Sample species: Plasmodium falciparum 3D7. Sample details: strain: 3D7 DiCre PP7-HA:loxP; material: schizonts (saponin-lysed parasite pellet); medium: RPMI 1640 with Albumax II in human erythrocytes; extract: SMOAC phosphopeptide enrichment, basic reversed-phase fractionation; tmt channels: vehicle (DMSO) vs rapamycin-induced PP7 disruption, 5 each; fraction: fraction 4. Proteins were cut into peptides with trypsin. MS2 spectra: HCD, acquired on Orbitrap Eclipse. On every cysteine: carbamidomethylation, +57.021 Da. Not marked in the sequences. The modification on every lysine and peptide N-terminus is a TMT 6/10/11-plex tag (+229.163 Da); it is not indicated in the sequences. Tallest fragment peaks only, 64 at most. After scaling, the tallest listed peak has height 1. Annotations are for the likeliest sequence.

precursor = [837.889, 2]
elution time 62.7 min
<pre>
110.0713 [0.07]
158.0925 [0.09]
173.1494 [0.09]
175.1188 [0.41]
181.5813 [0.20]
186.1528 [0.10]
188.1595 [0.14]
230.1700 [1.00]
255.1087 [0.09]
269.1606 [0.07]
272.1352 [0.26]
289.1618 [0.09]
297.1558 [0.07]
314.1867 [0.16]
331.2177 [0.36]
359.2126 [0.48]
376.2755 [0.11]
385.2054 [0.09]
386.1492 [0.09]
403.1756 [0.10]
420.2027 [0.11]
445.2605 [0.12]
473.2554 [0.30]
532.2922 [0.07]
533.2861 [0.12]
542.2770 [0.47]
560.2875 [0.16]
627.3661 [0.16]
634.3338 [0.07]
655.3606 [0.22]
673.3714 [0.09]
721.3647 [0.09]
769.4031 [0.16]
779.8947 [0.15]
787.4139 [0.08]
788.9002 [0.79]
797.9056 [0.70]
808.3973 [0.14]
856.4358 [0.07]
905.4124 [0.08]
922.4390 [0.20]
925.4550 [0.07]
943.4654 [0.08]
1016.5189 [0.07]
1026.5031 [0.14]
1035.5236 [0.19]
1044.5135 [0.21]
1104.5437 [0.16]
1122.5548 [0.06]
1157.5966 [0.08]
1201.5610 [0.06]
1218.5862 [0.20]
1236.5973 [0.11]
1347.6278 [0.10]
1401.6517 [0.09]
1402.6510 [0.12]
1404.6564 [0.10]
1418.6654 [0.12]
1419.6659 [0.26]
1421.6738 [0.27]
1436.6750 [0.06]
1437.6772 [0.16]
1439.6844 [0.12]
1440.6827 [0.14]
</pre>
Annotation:
  230.1700 whole tag
  788.9002 parent-H3PO4^2
  359.2126 b1
  542.2770 b3-H3PO4
  175.1188 y1
  331.2177 a1
  473.2554 b2
  272.1352 y2-NH3
  655.3606 b4-H3PO4
  1044.5135 b8-H3PO4
  922.4390 y8
  1218.5862 y11-H3PO4
  1035.5236 y9
  1104.5437 y10-H3PO4
  769.4031 b5-H3PO4
  808.3973 y7
  445.2605 a2
  533.2861 y4
  420.2027 y3
  403.1756 y3-NH3
  158.0925 y1-NH3
  289.1618 y2
  721.3647 y6
  943.4654 b7-H3PO4
  1157.5966 b9-H3PO4
  905.4124 y8-NH3
  634.3338 y5
  856.4358 b6-H3PO4
Putative peptide: ENS(ph)INSSTLMNR (0.99)
Modifications: phosphorylation on S3
Chemical formula: C61[13C]4H113N19[15N]O27PS
Explained intensity: 58%
Backbone bonds with an ion: 11 of 11
Measured neutral mass: 1673.763 Da
Residues whose order the peaks leave open: none